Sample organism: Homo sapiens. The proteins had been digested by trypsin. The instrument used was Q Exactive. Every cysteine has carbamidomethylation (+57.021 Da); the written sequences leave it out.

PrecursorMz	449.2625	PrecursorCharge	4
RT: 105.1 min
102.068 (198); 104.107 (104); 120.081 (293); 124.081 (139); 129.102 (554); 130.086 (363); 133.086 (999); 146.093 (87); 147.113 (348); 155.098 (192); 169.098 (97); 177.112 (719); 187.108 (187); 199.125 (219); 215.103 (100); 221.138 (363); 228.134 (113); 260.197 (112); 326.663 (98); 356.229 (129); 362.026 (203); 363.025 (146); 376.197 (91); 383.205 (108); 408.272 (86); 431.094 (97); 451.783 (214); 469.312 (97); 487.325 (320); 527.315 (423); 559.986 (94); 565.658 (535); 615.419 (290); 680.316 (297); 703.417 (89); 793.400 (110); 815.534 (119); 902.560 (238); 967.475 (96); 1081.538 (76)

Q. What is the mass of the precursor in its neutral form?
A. A neutral mass of 1793.021 Da follows from (m/z − 1.00728) × 4.

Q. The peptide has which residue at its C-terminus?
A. K, lysine.

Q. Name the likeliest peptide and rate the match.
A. VDFRNFLSSLKGGLLK (0.99)

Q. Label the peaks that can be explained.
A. 120.081 = imm(F); 129.102 = y1-H2O+; 130.086 = y1-NH3+; 147.113 = y1+; 187.108 = a2+; 215.103 = b2+; 228.134 = internal GGL; 260.197 = y2+; 356.229 = internal LKGG; 408.272 = y8++; 451.783 = y9++; 487.325 = y5+; 527.315 = y14+++; 565.658 = y15+++; 615.419 = y6+; 815.534 = y8+; 902.560 = y9+

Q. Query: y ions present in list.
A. y1, y2, y5, y6, y8, y9, y14 and y15.

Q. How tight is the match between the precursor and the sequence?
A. m/z calculated: 449.2623. Resulting error: +0.5 ppm.

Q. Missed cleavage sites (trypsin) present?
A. 2 left uncut: after R4 and K11.